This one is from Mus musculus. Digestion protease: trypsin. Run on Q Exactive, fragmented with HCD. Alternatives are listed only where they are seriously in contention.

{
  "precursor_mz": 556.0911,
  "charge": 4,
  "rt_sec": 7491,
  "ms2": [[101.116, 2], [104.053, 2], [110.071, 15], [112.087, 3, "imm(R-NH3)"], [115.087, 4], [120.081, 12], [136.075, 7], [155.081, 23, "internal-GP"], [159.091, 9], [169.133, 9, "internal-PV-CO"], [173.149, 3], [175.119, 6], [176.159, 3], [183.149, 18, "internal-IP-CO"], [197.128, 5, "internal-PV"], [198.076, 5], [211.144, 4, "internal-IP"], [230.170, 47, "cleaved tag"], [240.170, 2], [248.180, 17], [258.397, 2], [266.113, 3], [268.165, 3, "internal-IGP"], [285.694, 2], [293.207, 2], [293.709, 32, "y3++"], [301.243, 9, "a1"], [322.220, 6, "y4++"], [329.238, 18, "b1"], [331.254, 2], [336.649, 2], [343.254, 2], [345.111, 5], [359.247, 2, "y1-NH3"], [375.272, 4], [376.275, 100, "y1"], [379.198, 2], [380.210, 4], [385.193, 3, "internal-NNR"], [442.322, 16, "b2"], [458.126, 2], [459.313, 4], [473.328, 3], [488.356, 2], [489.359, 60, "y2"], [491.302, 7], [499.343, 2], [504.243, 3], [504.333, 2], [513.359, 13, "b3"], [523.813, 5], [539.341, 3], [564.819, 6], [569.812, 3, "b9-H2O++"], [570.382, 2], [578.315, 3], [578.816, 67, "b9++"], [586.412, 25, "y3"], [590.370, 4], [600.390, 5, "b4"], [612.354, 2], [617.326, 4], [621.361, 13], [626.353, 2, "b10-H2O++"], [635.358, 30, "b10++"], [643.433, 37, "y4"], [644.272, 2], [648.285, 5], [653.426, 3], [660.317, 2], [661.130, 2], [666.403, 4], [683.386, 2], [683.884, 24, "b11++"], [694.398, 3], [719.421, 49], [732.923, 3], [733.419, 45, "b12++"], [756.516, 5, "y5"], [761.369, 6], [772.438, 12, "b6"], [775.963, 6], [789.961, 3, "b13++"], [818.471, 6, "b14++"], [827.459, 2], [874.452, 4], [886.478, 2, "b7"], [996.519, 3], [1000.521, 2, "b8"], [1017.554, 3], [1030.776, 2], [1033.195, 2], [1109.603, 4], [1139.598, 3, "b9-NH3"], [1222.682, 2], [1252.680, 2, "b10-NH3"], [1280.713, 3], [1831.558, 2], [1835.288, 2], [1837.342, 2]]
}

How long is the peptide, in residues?
It has 17 residues.

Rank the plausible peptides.
(+229.16)-VLASGDNNRIPVIGPLK(+229.16), almost certain